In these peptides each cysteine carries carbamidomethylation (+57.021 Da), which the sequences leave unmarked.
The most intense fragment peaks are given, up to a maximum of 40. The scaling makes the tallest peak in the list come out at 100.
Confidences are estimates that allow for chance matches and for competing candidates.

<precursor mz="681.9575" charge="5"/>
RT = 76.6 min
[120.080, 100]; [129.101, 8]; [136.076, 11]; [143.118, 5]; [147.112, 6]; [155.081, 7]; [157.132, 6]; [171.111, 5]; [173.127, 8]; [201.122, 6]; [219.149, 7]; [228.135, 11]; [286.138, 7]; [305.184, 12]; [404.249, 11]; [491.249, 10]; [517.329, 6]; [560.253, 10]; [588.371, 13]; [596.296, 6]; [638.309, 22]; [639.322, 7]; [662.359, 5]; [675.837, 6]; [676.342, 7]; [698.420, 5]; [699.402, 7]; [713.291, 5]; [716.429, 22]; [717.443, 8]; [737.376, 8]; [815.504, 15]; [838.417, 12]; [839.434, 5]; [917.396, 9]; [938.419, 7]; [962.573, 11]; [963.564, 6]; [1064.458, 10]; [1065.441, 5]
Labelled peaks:
  147.112 y1
  491.249 y4
  638.309 y5
  737.376 y6
  838.417 y7
  675.837 y13^2
  560.253 b5
  129.101 y1-18
  228.135 internal VAG
  286.138 internal VAD
  120.080 imm(F)
  676.342 y13^2 iso1
Potential peptides:
- GKDCVPFLETLVVADVAGLAPGTGSLTVFTNEK, uncertain, 60%
- another sequence or form, uncertain, 40%
Observed mass: 3404.751 Da

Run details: organism=Arabidopsis thaliana. Conditions of this sample: strain: Col-0; material: seedling nuclei; time: 15-day-old seedlings; medium: MS medium with 1% sucrose; extract: nuclear protein extract. The peptides result from digestion with trypsin. The spectra were recorded on Q Exactive Plus.